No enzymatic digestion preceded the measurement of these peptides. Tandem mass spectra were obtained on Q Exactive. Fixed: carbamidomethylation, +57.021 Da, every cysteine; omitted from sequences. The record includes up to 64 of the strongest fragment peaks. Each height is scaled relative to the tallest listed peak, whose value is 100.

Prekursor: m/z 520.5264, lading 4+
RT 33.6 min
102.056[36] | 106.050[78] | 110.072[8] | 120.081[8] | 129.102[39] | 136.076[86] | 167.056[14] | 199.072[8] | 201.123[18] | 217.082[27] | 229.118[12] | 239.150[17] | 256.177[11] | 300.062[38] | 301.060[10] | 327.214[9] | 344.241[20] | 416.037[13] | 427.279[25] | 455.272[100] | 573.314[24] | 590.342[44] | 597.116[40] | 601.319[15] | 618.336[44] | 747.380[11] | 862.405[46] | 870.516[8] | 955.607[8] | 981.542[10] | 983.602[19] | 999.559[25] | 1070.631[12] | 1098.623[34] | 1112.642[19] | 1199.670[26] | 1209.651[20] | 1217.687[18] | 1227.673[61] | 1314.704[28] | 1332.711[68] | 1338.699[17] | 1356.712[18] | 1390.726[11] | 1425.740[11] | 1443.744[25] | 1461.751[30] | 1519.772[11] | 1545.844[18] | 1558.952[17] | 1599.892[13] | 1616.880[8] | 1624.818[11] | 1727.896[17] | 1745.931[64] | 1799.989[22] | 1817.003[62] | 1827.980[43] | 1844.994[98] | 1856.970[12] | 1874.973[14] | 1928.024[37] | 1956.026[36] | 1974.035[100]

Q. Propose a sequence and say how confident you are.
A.
* VRAQYEDIARKSKAEVES (confident)

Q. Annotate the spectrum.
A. y1+ 106.050; y11+ 1217.687; y12+ 1332.711; y13+ 1461.751; y14+ 1624.818; b2+ 256.177; b3+ 327.214; b4+ 455.272; b5+ 618.336; b6+ 747.380; b7+ 862.405; b13+ 1545.844; b14+ 1616.880; b15+ 1745.931; b16+ 1844.994; b17+ 1974.035; y2-H2O+ 217.082; y11-H2O+ 1199.670; y12-H2O+ 1314.704; y13-H2O+ 1443.744; b2-NH3+ 239.150; b2-NH3++ 120.081; b16-NH3+ 1827.980; b17-H2O+ 1956.026; a4+ 427.279; a5+ 590.342; a16+ 1817.003; internal DI-CO 201.123; internal DI 229.118; imm(E) 102.056; imm(Y) 136.076

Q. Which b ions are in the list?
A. b2, b3, b4, b5, b6, b7, b13, b14, b15, b16 and b17.